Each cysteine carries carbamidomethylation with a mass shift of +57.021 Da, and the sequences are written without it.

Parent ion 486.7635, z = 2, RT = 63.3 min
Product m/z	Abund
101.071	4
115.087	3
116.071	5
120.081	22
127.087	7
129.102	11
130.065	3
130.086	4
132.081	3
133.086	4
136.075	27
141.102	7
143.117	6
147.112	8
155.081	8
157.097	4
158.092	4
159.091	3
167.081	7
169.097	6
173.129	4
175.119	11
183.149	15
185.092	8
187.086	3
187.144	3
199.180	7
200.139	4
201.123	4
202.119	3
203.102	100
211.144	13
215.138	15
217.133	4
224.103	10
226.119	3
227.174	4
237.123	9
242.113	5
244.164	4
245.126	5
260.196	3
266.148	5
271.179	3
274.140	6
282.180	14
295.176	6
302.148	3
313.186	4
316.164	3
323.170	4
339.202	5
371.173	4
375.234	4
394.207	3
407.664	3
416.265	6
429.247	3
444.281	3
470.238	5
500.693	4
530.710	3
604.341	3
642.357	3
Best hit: unidentified

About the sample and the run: The study's record names Mycobacterium tuberculosis and Homo sapiens. Experimental condition: extract: FASP tryptic digest. The sample was digested using trypsin. Spectra were recorded on Q Exactive using HCD fragmentation.